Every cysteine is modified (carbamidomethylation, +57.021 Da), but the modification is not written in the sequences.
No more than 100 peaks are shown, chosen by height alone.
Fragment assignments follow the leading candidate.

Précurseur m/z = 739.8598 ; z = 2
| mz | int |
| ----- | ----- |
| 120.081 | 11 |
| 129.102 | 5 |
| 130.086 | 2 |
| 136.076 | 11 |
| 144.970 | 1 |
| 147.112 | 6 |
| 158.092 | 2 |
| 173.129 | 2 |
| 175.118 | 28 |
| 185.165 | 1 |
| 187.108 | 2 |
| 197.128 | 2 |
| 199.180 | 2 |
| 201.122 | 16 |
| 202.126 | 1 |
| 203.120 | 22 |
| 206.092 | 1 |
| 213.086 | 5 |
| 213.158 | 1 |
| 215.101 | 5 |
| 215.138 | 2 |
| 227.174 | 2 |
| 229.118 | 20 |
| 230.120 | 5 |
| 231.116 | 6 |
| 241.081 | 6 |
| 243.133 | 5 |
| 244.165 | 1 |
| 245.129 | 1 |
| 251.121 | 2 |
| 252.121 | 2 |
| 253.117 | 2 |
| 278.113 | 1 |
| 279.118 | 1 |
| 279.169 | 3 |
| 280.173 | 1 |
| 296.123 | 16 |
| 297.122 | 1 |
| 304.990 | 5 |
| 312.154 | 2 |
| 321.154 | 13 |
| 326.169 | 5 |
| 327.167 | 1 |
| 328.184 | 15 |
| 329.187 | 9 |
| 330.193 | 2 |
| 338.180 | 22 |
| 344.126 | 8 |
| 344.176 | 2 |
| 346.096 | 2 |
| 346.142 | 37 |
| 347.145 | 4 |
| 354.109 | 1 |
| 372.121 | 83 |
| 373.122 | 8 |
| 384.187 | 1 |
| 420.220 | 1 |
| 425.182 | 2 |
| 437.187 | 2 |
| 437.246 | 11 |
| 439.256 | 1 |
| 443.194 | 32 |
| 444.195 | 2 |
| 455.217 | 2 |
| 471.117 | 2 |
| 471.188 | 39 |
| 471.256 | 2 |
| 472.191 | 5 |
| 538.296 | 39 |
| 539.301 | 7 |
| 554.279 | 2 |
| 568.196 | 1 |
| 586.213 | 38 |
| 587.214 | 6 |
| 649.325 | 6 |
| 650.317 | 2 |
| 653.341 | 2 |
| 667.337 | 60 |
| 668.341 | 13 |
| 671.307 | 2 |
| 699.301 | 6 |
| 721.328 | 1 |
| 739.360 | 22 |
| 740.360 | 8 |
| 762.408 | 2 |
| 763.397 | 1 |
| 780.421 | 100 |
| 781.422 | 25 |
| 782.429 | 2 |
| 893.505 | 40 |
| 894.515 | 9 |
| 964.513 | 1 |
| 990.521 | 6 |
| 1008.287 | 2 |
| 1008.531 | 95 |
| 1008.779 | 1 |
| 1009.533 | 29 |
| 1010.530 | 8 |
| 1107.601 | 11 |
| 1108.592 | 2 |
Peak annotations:
780.421: y6
1008.531: y8
372.121: b3
667.337: y5
893.505: y7
471.188: b4
538.296: y4
586.213: b5
346.142: internal MVD
443.194: a4
1009.533: y8 M+1
175.118: y1
781.422: y6 M+1
203.120: internal MV-CO
338.180: y2
229.118: internal DI
201.122: internal TV
328.184: internal VDI
321.154: y2-NH3
668.341: y5 M+1
1107.601: y9
136.076: Y immonium
437.246: y3
894.515: y7 M+1
344.126: a3
1010.530: y8 M+2
373.122: b3 M+1
539.301: y4 M+1
241.081: b2
990.521: y8-H2O
587.214: b5 M+1
231.116: internal MV
649.325: y5-H2O
699.301: b6
215.101: internal VD
230.120: internal DI M+1
472.191: b4 M+1
213.086: a2
243.133: internal IE
347.145: internal MVD M+1
444.195: a4 M+1
762.408: y6-H2O
671.307: a6
199.180: internal II-CO
650.317: y5-NH3
173.129: internal TV-CO
227.174: internal II
158.092: y1-NH3
187.108: internal VD-CO
782.429: y6 M+2
215.138: internal IE-CO
354.109: b3-H2O
763.397: y6-NH3
420.220: y3-NH3
202.126: internal TV M+1
Sequences that fit:
1. (-17.03)-QEMVDIIETVYR, almost certain, 99%
Matched intensity: 86%; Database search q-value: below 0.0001; Protein match: Thioredoxin-like protein 4A (Txnl4a, P83877); Protein positions: 110-121; Species: Mus musculus

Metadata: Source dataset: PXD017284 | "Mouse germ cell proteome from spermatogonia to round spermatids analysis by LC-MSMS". The biological source of the sample is Mus musculus. Sample conditions: material: male germ cells; fraction: fraction 1. Enzyme used for proteolysis: trypsin. Run on Q Exactive HF, fragmented with HCD.